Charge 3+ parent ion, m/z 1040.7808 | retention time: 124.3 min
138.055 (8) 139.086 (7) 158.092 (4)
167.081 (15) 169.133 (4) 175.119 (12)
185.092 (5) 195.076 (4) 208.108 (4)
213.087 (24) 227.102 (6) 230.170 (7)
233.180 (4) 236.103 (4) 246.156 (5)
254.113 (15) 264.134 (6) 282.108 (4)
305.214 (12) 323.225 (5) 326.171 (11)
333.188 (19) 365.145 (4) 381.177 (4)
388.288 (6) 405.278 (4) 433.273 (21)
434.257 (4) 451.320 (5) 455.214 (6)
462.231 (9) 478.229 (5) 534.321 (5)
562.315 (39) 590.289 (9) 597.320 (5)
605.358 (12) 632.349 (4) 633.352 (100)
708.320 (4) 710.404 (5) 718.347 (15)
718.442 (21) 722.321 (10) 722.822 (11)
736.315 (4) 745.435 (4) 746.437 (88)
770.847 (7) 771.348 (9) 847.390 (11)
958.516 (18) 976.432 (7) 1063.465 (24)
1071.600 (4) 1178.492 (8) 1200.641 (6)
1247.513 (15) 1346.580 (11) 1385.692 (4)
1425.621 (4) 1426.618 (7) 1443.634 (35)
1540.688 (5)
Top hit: [+304.2071]-QEAIPDLEDS[+79.9663]PPVS[+79.9663]DSEEQQESAR, firm
Calculated monoisotopic mass: 3119.3182 Da | Share of listed intensity explained: 79% | Cleavages seen: 17 of 23 | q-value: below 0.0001 | Protein match: Death-inducer obliterator 1 (DIDO1, Q9BTC0) | Protein's organism: Homo sapiens | Observed mass: 3119.321 Da | Order taken from the database: P5-D6, D9-S14
Ion assignments:
  158.092 y1-17
  175.119 y1
  185.092 int PD-28
  213.087 int PD
  246.156 y2
  305.214 cleaved tag
  326.171 int IPD
  333.188 y3
  405.278 a1
  433.273 b1
  455.214 int PDLE
  462.231 y4
  534.321 a2
  562.315 b2
  590.289 y5
  605.358 a3
  633.352 b3
  718.347 y6
  718.442 a4
  722.321 y13-98^2+
  722.822 y13-98^2+ isotope
  746.437 b4
  770.847 y14-98^2+
  771.348 y14-98^2+ isotope
  847.390 y7
  958.516 b6
  976.432 y8
  1063.465 y9
  1071.600 b7
  1178.492 y10
  1200.641 b8
  1247.513 y11-98
  1346.580 y12-98
  1443.634 y13-98
  1540.688 y14-98

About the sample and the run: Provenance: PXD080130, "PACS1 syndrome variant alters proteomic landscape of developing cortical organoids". The biological material was derived from Homo sapiens. Experimental condition: material: cortical organoids. The proteins had been digested by trypsin. The measurements used Orbitrap Fusion Lumos as the mass spectrometer and HCD for fragmentation.